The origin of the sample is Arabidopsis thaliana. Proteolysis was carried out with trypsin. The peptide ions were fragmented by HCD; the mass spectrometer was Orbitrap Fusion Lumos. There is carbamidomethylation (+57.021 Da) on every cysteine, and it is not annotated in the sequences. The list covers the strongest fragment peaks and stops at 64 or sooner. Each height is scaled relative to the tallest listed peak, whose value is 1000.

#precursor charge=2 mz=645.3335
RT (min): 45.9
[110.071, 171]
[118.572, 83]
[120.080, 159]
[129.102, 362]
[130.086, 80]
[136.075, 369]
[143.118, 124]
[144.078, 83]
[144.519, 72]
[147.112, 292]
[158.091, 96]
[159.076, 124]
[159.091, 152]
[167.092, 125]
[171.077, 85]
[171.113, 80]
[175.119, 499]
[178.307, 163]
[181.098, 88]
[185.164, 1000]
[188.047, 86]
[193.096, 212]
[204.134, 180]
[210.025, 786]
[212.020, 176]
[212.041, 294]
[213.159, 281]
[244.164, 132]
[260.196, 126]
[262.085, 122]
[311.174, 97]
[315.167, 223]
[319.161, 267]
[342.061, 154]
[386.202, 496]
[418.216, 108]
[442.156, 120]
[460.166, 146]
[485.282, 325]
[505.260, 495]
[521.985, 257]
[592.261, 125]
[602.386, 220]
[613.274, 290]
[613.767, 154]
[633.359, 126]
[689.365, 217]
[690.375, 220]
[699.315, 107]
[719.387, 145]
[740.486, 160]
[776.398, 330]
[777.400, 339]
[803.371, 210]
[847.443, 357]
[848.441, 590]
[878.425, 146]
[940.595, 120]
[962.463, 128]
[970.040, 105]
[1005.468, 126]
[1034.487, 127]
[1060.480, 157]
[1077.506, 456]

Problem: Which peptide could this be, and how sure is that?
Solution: IVDNETISVDGK
Assignment confidence: 99%
Not ruled out: none close

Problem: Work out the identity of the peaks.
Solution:
mz,ion
129.102,y1-H2O
130.086,y1-NH3
147.112,y1
185.164,a2
204.134,y2
213.159,b2
319.161,y3
460.166,DNET internal
505.260,y5
719.387,y7
848.441,y8
962.463,y9
1060.480,y10-NH3
1077.506,y10

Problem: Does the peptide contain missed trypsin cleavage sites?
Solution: It has none.